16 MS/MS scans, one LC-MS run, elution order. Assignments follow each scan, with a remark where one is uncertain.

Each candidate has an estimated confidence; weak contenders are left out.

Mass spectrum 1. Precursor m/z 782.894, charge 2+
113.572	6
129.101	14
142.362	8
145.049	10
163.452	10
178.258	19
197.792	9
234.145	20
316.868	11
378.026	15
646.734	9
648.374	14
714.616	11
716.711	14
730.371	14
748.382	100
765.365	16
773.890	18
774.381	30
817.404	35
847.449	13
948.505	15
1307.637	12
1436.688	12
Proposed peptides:
- KEGSTNTVPATSASSK [0.90]
Stretches of unproven order: G3-N6, P9-S14, S15-K16
Annotation:
  129.101 y1-H2O
  234.145 y2
  730.371 y8-H2O
  748.382 y8
  773.890 prec-H2O²⁺
  774.381 prec-NH3²⁺
  817.404 b8
  847.449 y9
  948.505 y10
  1307.637 y14
  1436.688 y15

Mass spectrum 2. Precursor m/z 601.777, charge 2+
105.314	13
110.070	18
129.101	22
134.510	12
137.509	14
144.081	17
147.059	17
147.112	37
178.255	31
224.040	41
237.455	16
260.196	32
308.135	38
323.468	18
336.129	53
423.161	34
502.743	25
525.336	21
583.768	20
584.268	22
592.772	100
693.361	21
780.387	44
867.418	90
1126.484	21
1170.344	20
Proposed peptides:
- [-17.0265]-QSHSSGTTC[+71.0371]LK [0.90]
Annotation:
  110.070 immonium H
  129.101 y1-H2O
  147.112 y1
  260.196 y2
  308.135 a3
  336.129 b3
  423.161 b4
  502.743 y9²⁺
  592.772 prec-H2O²⁺
  693.361 y6
  780.387 y7
  867.418 y8

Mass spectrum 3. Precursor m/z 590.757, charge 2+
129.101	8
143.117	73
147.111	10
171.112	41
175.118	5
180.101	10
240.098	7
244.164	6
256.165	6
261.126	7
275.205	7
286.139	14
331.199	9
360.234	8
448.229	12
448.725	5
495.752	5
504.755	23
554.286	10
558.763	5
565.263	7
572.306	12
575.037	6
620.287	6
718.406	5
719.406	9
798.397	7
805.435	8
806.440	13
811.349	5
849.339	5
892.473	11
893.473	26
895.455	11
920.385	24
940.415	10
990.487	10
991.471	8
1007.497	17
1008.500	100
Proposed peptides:
- IM[+15.9949]ANDGC[+71.0371]VDR [0.90]
Annotation:
  175.118 y1
  261.126 b2
  620.287 y5
  849.339 y7
  920.385 y8

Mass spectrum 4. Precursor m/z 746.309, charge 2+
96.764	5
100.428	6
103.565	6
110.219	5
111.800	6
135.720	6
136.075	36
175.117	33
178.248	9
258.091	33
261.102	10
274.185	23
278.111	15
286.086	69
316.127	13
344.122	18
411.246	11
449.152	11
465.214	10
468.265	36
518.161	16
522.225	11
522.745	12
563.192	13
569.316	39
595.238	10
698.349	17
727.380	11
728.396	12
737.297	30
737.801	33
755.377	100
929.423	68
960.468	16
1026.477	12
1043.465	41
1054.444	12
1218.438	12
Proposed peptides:
- [-17.0265]-QC[+71.0371]YNC[+71.0371]GETGHVR [0.90]
Annotation:
  136.075 immonium Y
  175.117 y1
  258.091 a2
  274.185 y2
  278.111 internal-YN
  286.086 b2
  411.246 y3
  449.152 b3
  465.214 y8²⁺
  468.265 y4
  563.192 b4
  569.316 y5
  698.349 y6
  737.297 prec-H2O²⁺
  737.801 prec-NH3²⁺
  755.377 y7
  929.423 y8
  1043.465 y9
  1218.438 b10

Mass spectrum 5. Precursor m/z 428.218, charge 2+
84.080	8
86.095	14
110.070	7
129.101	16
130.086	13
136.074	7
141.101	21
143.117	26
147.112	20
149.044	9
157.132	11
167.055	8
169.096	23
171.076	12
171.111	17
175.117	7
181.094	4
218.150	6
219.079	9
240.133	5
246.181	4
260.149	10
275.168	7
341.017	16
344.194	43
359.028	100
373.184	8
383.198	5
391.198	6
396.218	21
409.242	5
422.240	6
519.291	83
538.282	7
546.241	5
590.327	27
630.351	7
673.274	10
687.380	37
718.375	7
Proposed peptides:
- M[+15.9949]GLEYVK [0.90]
Stretches of unproven order: M1-L3
Annotation:
  84.080 immonium K-NH3
  86.095 immonium L/I
  129.101 y1-H2O
  130.086 y1-NH3
  136.074 immonium Y
  147.112 y1
  246.181 y2
  396.218 prec-CH4SO²⁺
  409.242 y3
  538.282 y4

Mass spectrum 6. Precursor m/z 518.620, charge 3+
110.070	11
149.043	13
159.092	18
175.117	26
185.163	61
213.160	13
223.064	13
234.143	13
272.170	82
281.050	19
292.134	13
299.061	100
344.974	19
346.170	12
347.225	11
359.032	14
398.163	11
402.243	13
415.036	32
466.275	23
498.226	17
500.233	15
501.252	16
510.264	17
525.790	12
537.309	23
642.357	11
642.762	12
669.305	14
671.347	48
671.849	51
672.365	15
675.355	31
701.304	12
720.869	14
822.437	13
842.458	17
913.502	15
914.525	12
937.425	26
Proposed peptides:
- LVSGFHASIGTHLSK [0.99]
Stretches of unproven order: S3-F5, S8-I9, G10-H12, S14-K15
Annotation:
  110.070 immonium H
  185.163 a2
  213.160 b2
  234.143 y2
  347.225 y3
  466.275 y4-H2O
  525.790 y10²⁺
  642.357 y6
  671.347 y13²⁺
  671.849 y13²⁺ 13C
  720.869 y14²⁺
  842.458 y8
  913.502 y9

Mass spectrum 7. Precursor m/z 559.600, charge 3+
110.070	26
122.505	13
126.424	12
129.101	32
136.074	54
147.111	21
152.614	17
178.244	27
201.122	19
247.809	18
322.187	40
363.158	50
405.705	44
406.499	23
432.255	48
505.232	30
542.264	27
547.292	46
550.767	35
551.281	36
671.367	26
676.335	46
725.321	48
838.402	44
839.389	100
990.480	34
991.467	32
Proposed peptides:
- HVHMYGIYEDSIGR [0.90]
Stretches of unproven order: H1-M4, Y5-G6, S11-R14
Annotation:
  110.070 immonium H
  136.074 immonium Y
  201.122 internal-SI
  363.158 b6²⁺
  432.255 y4
  505.232 b4
  547.292 y5
  676.335 y6
  725.321 b6
  838.402 b7
  839.389 y7
  991.467 y9-H2O

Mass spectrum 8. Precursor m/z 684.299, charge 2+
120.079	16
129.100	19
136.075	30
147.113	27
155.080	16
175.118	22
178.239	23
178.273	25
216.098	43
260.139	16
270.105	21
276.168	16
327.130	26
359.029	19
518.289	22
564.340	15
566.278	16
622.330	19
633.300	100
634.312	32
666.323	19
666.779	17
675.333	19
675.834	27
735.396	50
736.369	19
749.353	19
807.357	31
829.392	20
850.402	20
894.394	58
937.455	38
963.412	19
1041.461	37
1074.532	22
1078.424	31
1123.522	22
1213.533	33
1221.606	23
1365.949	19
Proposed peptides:
- GPGDFSC[+71.0371]DLETR [0.90]
Annotation:
  120.079 immonium F
  155.080 b2
  175.118 y1
  270.105 internal-PGD
  276.168 y2
  327.130 b4
  518.289 y4
  807.357 y6
  894.394 y7
  1041.461 y8

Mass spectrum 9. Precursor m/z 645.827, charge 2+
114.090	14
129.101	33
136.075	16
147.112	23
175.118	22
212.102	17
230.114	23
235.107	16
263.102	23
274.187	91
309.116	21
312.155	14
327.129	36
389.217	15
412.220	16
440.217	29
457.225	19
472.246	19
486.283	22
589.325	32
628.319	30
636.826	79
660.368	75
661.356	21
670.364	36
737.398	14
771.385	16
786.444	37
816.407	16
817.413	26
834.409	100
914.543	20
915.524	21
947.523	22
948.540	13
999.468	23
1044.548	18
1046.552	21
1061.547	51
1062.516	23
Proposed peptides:
- QTNLC[+71.0371]ASLDVR [0.90]
Annotation:
  175.118 y1
  212.102 b2-H2O
  230.114 b2
  274.187 y2
  327.129 b3-NH3
  389.217 y3
  440.217 b4-NH3
  589.325 y5
  636.826 prec-H2O²⁺
  660.368 y6
  816.407 y7-H2O
  834.409 y7
  999.468 b9-H2O
  1061.547 y9

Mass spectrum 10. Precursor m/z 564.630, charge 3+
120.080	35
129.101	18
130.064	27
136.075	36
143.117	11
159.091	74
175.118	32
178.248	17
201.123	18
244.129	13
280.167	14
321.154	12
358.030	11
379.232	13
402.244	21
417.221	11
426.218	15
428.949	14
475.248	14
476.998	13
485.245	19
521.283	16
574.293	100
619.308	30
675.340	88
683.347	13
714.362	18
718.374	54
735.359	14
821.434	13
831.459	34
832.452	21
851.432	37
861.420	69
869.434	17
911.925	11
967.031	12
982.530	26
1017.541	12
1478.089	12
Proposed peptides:
- DKIDFVIWTGDNIR [0.99]
Stretches of unproven order: D1-K2, I3-F5, G10-D11, N12-I13
Annotation:
  120.080 immonium F
  159.091 immonium W
  175.118 y1
  244.129 b2
  402.244 y3
  574.293 y5
  619.308 b5
  675.340 y6
  718.374 b6
  831.459 b7
  861.420 y7
  1017.541 b8

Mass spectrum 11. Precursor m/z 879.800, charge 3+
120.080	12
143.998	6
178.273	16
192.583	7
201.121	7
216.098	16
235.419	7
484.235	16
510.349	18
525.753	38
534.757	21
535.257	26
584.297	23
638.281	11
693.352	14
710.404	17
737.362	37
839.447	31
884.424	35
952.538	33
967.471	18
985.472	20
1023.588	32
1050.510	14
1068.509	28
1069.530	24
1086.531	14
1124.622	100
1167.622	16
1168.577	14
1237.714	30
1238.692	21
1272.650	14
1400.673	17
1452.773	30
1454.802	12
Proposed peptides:
- AAAHTADVFTTVSQITALEAEHLLK [0.90]
Stretches of unproven order: A1-D7, V12-Q14, E19-E21, H22-K25
Annotation:
  120.080 immonium F
  201.121 internal-TV
  216.098 internal-SQ
  484.235 b10-H2O²⁺
  510.349 y4
  534.757 b11-H2O²⁺
  535.257 b11-H2O²⁺ 13C
  584.297 b12-H2O²⁺
  638.281 b7
  737.362 b8
  839.447 y7
  884.424 b9
  952.538 y8
  967.471 b10-H2O
  985.472 b10
  1023.588 y9
  1068.509 b11-H2O
  1086.531 b11
  1124.622 y10
  1237.714 y11
  1400.673 b14

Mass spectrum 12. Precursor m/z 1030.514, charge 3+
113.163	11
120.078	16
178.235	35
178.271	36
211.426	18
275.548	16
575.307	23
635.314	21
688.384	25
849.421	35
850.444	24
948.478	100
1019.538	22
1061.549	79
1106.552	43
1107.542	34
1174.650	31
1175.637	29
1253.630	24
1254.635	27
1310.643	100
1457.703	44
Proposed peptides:
- ASHPELDVVLIQGDSAFGFSAMEIETAVR [0.90]
Stretches of unproven order: A1-L6, D7-V8, Q12-A16, A21-I24, E25-R29
Annotation:
  575.307 y5
  635.314 b6
  849.421 b8
  948.478 b9
  1019.538 y9
  1061.549 b10
  1106.552 y10
  1174.650 b11
  1253.630 y11
  1254.635 y11 13C
  1310.643 y12
  1457.703 y13

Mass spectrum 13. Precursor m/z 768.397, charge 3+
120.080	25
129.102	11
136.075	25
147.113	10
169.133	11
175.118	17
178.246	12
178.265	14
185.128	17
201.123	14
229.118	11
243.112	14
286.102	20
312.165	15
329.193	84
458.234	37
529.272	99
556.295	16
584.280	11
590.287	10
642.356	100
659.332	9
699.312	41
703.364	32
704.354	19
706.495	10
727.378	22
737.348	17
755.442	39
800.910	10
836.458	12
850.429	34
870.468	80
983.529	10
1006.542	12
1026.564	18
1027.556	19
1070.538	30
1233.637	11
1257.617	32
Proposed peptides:
- LALEEFFPVGC[+71.0371]GVDIIAEPGR [0.90]
Annotation:
  120.080 immonium F
  175.118 y1
  185.128 b2
  201.123 internal-DI-CO
  229.118 internal-DI
  312.165 y3-NH3
  329.193 y3
  458.234 y4
  529.272 y5
  556.295 b5
  642.356 y6
  703.364 b6
  727.378 y14²⁺
  755.442 y7
  800.910 y15²⁺
  850.429 b7
  870.468 y8
  1026.564 y10
  1257.617 y12

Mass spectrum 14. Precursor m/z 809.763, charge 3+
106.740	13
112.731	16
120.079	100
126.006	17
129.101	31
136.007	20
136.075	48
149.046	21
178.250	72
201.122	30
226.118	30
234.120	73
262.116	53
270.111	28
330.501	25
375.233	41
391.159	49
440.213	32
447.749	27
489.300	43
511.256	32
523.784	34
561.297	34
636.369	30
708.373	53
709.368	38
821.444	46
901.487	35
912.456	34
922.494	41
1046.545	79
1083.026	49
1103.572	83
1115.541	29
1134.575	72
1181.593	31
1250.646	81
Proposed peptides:
- FTLSTINPGFVFGPQLFADSLR [0.90]
Stretches of unproven order: F1-V11, P14-Q15, A18-D19, S20-R22
Annotation:
  120.079 immonium F
  375.233 y3
  523.784 y9²⁺
  561.297 y5
  708.373 y6
  821.444 y7
  1046.545 y9
  1103.572 y10
  1250.646 y11

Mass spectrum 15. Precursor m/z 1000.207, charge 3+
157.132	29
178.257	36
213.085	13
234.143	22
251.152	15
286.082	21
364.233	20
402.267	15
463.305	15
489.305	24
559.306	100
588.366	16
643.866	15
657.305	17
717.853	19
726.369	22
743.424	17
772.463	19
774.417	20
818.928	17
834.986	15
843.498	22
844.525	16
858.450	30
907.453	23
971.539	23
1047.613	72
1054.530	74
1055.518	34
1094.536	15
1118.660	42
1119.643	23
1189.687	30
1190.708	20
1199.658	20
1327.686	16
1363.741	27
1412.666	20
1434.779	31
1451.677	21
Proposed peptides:
- LHIVSENNFPTAAGLASSAAGFAALVSAIAK [0.90]
Stretches of unproven order: L1-H2, S5-N8, P10-G14, G21-L25, A28-K31
Annotation:
  251.152 b2
  364.233 b3
  402.267 y4
  463.305 b4
  489.305 y5
  588.366 y6
  717.853 b14-NH3²⁺
  726.369 b14²⁺
  907.453 b8
  1047.613 y11
  1054.530 b9
  1118.660 y12
  1189.687 y13
  1363.741 y15
  1434.779 y16
Looks chimeric with: AIDSSQTAGYHVDLTIQDLLDAIPDISK (3+), giving y2 234.143, y5 559.306, y7 743.424, y8 858.450, y9 971.539

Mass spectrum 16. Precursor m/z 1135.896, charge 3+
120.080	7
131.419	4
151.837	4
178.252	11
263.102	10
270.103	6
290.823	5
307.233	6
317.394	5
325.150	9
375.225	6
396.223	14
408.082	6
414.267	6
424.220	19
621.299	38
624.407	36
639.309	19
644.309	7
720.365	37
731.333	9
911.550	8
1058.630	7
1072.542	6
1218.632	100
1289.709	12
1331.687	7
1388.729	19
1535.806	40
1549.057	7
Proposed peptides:
- DFIGFAQETSDGLSEFAISTGSSFSSLPLGPIK [0.60]
Annotation:
  120.080 immonium F
  263.102 b2
  414.267 y4
  624.407 y6
  911.550 y9
  1058.630 y10
  1289.709 y13

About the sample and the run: Experimental condition: organism: Saccharomyces cerevisiae. For digestion, trypsin was used. Which fragmentation method? HCD.